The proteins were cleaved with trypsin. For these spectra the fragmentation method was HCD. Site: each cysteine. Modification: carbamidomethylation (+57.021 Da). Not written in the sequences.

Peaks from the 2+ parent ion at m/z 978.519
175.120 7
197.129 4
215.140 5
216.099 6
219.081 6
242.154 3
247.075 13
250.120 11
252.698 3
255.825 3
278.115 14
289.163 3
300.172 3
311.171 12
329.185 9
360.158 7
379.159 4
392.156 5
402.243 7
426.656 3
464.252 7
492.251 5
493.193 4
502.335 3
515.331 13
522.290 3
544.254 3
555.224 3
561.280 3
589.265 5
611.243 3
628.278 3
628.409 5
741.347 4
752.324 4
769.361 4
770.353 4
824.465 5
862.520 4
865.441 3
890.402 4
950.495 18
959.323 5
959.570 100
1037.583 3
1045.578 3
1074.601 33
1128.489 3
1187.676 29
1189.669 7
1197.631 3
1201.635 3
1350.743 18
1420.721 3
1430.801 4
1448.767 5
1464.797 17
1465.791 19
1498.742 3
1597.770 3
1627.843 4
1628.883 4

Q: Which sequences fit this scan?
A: ITNYNYLDPYAIILNR
Est. probability: 99%

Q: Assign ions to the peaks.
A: y8 (959.57) | y9 (1074.60) | y10 (1187.68) | y12 13C (1465.79) | y11 (1350.74) | y12 (1464.80) | internal NY (278.12) | y4 (515.33) | b3-H2O (311.17) | internal NY-CO (250.12) | b3 (329.19) | y1 (175.12) | a4 (464.25) | y3 (402.24) | internal TN (216.10) | b2 (215.14) | internal NYN (392.16) | b5-NH3 (589.27) | b4 (492.25) | y5 (628.41) | b2-H2O (197.13) | b6 (769.36) | y7 (862.52) | y13 (1627.84) | b6-NH3 (752.32) | y2 (289.16) | internal NYNY (555.22)